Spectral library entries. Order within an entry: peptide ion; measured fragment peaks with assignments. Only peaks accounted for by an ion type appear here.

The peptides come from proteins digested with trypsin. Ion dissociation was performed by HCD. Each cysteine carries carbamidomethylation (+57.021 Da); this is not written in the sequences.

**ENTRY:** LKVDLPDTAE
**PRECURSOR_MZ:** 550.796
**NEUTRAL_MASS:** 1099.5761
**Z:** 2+
mass|rel. int.|Annotation
130.050|31|y1-H2O
148.060|100|y1
201.087|13|y2-H2O
219.096|50|y2
242.184|12|b2
296.122|8|PDT-H2O internal
314.134|24|PDT internal
341.257|9|b3
456.281|24|b4
532.225|39|y5
569.365|49|b5
781.448|12|b7
864.479|13|b8-H2O
882.490|9|b8
953.525|23|b9
Est. probability: 0.99

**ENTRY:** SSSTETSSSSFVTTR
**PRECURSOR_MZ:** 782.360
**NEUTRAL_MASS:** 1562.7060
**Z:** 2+
mass|rel. int.|Annotation
147.076|6|a2
157.060|5|b2-H2O
161.092|3|ST-CO internal
171.076|9|ST-H2O internal
175.071|15|b2
175.119|8|y1
185.092|2|TT-H2O internal
189.087|5|ST internal
201.124|2|VT internal
203.102|4|TT internal
213.087|6|TE-H2O internal
231.097|10|TE internal
244.093|15|b3-H2O
262.105|2|b3
276.166|7|y2
300.118|11|STE-H2O internal
314.133|2|TET-H2O internal
318.129|5|STE internal
332.146|2|TET internal
345.140|18|b4-H2O
363.152|2|b4
377.214|26|y3
405.161|1|SSTE internal
419.176|2|STET internal
464.198|1|a5
474.183|8|b5-H2O
476.283|12|y4
492.191|4|b5
575.231|5|b6-H2O
593.244|3|b6
623.352|11|y5
642.809|5|y12-H2O^2
662.266|1|b7-H2O
686.327|1|y13-H2O^2
710.385|19|y6
797.415|33|y7
866.436|2|y8-H2O
884.447|50|y8
953.467|3|y9-H2O
971.479|79|y9
1072.526|100|y10
1183.557|10|y11-H2O
1201.570|35|y11
1302.617|12|y12
1389.653|4|y13
Est. probability: 0.99

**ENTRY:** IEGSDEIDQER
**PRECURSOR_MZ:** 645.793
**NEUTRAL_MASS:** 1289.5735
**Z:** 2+
mass|rel. int.|Annotation
158.093|2|y1-NH3
159.077|1|EG-CO internal
175.119|15|y1
187.072|2|EG internal
215.139|54|a2
217.081|2|DE-CO internal
227.066|1|DE-H2O internal
243.134|32|b2
244.093|4|DQ internal
245.078|2|DE internal
300.156|10|b3
304.161|4|y2
387.185|2|b4
389.129|2|EGSD internal
432.220|18|y3
547.246|22|y4
660.331|16|y5
771.369|2|y6-H2O
789.377|17|y6
904.404|14|y7
991.432|13|y8
1030.439|6|y9-H2O
1048.454|100|y9
1159.482|8|y10-H2O
1177.499|24|y10
Est. probability: 0.99